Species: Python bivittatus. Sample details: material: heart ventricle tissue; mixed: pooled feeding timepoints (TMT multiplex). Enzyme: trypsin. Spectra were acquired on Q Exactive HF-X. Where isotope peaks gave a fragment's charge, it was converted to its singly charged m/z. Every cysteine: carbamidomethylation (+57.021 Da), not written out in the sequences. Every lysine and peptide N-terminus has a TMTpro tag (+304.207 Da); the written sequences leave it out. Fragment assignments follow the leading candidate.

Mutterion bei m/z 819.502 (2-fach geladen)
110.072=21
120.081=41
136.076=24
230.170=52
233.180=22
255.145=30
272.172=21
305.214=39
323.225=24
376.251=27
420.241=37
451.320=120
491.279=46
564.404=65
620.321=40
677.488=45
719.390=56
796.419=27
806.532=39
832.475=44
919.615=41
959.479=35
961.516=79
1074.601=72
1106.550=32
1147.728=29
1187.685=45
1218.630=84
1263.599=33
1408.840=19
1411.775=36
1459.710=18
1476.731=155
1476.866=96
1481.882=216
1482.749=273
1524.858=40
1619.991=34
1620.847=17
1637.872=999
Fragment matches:
- 451.320: y1
- 564.404: y2
- 677.488: y3
- 806.532: y4
- 919.615: y5
- 1147.728: y7
- 376.251: b1
- 491.279: b2
- 620.321: b3
- 719.390: b4
- 832.475: b5
- 961.516: b6
- 1074.601: b7
- 1187.685: b8
- 305.214: tag ion
Assignment: ADEVLEILK - 99%
PTMs: only the fixed ones; Intensity explained: 25%; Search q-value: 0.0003; Source protein: U5 small nuclear ribonucleoprotein 200 kDa helicase (SNRNP200, A0A9F5IMA1); Position in protein: 235-243; Organism: Python bivittatus; Observed mass: 1636.989 Da